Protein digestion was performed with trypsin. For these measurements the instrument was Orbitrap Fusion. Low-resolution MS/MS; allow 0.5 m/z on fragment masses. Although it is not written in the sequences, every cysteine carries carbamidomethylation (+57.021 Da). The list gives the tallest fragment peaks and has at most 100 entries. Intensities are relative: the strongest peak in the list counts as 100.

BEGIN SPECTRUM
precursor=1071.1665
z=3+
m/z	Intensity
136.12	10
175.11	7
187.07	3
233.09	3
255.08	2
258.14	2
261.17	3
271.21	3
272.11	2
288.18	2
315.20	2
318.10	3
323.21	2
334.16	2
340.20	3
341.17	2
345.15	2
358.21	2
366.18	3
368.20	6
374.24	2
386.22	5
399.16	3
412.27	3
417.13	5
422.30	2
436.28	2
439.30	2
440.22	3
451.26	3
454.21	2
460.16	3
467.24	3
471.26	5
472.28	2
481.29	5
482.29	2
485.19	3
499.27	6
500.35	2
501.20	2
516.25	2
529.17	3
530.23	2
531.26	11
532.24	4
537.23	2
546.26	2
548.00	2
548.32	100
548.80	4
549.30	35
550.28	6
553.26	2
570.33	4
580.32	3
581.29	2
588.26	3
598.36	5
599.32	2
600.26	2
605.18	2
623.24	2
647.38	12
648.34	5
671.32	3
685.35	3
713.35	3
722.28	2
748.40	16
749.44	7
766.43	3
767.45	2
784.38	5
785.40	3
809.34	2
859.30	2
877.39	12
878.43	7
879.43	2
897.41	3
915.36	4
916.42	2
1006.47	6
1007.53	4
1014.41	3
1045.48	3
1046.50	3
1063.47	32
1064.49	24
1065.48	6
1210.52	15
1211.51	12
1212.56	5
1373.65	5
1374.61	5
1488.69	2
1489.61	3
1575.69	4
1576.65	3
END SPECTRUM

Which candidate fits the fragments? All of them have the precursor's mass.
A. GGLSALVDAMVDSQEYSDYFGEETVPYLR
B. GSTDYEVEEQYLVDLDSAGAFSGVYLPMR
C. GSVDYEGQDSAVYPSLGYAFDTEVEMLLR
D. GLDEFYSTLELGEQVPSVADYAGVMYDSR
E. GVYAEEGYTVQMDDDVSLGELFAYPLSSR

A = GGLSALVDAMVDSQEYSDYFGEETVPYLR.

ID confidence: firm
Ion assignments:
immonium Y	136.12
y1+	175.11
y2+	288.18
b4+	315.20
a5+	358.21
b5-H2O+	368.20
b5+	386.22
y3+	451.26
b6-H2O+	481.29
b6+	499.27
b6+ iso1	500.35
y4-NH3+	531.26
y4+	548.32
b7-H2O+	580.32
b7+	598.36
b7+ iso1	599.32
y5+	647.38
y5+ iso1	648.34
b8+	713.35
y6+	748.40
y6+ iso1	749.44
b9-H2O+	766.43
b9+	784.38
b9+ iso1	785.40
y7+	877.39
y7+ iso1	878.43
b10-H2O+	897.41
b10+	915.36
b10+ iso1	916.42
y8+	1006.47
y8+ iso1	1007.53
b11+	1014.41
y9-H2O+	1045.48
y9+	1063.47
y9+ iso1	1064.49
y10+	1210.52
y10+ iso1	1211.51
y11+	1373.65
y11+ iso1	1374.61
y12+	1488.69
y13+	1575.69
y13+ iso1	1576.65